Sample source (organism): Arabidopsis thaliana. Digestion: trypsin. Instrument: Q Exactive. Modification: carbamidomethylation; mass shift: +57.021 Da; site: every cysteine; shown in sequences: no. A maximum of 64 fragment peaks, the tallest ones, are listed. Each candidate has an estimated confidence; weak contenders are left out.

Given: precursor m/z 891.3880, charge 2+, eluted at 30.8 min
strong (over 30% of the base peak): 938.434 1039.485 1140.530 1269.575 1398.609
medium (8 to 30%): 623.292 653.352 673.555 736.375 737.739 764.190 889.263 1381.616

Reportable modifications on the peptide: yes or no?
No.

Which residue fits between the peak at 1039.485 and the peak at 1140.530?
A difference of 101.045 is observed; it matches threonine (T), residue mass 101.048.

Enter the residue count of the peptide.
Length: 15 residues.

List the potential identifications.
GYYEETTSDINGNYR
How sure: firm, 99%
Not ruled out: none

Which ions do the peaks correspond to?
y5 = 623.292; y6 = 736.375; y8 = 938.434; y9 = 1039.485; y10 = 1140.530; y11 = 1269.575; y12 = 1398.609

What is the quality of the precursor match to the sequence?
Calculation gives m/z 891.3843, hence an error of +4.2 ppm.

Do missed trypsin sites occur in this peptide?
Zero.

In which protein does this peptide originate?
(thale cress) hypothetical protein (AT9943_LOCUS14298, A0A7G2EWY5), residues 1002 to 1016; the same sequence is also encoded elsewhere (other genes: 6).